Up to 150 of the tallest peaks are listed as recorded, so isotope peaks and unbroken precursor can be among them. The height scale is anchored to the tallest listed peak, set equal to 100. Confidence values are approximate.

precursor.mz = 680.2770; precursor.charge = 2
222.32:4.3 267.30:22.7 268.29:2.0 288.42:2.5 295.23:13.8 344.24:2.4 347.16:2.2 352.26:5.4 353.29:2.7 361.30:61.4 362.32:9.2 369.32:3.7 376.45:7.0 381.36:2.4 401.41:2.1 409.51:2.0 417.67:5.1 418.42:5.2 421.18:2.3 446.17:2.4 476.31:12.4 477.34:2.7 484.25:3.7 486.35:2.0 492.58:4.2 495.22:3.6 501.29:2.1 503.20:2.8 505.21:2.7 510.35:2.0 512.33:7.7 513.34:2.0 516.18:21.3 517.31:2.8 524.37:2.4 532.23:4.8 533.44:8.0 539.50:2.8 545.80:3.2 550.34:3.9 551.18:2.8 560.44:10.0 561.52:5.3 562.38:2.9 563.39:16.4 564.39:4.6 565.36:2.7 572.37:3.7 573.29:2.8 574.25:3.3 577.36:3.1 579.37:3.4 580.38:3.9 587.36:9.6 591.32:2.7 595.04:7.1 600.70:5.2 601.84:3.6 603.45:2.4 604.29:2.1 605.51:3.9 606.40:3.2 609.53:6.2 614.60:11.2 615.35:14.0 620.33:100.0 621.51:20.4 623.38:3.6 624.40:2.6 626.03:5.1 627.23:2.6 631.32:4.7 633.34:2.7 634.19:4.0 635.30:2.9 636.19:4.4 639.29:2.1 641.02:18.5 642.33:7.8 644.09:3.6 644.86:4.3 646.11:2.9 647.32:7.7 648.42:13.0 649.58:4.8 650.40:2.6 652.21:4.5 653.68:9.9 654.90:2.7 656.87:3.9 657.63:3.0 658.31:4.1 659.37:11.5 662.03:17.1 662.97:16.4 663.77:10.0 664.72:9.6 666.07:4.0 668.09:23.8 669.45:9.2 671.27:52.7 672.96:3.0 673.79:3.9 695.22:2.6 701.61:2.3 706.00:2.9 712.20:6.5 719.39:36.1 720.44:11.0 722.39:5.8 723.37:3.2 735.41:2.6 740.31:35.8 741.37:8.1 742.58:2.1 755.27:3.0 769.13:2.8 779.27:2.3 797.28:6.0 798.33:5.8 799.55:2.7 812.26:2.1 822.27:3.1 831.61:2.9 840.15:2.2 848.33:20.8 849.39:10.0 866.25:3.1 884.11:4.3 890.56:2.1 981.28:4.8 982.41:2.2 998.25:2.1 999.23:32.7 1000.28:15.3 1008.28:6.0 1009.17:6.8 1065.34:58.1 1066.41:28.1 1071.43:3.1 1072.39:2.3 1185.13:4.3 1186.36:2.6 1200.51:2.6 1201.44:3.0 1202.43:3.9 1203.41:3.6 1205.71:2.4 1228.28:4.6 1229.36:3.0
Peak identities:
- y2 +WR, 361.30
- y3 +D, 476.31
- y4 +S, 563.39
- y5 +G, 620.33
- y6 +V, 719.39
- y7 +E, 848.33
- y9 +GC(cam), 1065.34
- b2 +MY, 295.23
- b3 +G, 352.26
- b4 +C(cam), 512.33
- b5 +E, 641.02
- b6 +V, 740.31
- b7 +G, 797.28
- b9 +SD, 999.23
- b6-18, 722.39
- a2, 267.30
- a4, 484.25
- parent-18^2, 671.27
- y2 M+1, 362.32
- y3 M+1, 477.34
- b4 M+1, 513.34
- y4 M+1, 564.39
- y5 M+1, 621.51
- y6 M+1, 720.44
- b6-18 M+1, 723.37
- b6 M+1, 741.37
- y7 M+1, 849.39
- b9 M+1, 1000.28
- y9 M+1, 1066.41
Peptide call: MYGC(cam)EVGSDWR
Certainty: 99%
PTMs: carbamidomethylation on C4; Molecular formula: C57H82N16O19S2; Mass error: +0.8 ppm; Intensity explained: 53%; Bond coverage: 8 of 10; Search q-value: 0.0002; Measured neutral mass: 1358.539 Da; Residues whose order the peaks leave open: M1-Y2, W10-R11

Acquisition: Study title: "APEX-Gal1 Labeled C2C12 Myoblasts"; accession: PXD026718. Species: Mus musculus. The study looks for cell-surface interaction partners of the glycan binding protein galectin-1 in mouse myoblasts, since these interactions influence myogenic differentiation. A proximity labeling (APEX) galectin-1 construct biotinylated nearby proteins, which were enriched on streptavidin and quantified by TMT-multiplexed LC-MS/MS. Lysate methanol-precipitated, dissolved in urea, reduced with TCEP, alkylated with iodoacetamide, biotinylated proteins enriched on streptavidin beads, trypsin digested, TMT labeled and pooled; EASY PepMap RSLC C18 nanoLC on Orbitrap Fusion Tribrid. Sample conditions: strain: C2C12; material: myoblast cells; treatment: APEX-galectin-1 proximity labeling; extract: streptavidin enrichment of biotinylated proteins. Proteins were proteolysed with trypsin. The peptide ions were fragmented by CID; the mass spectrometer was Orbitrap Fusion. Fragment masses are of low resolution, good to about 0.5 m/z.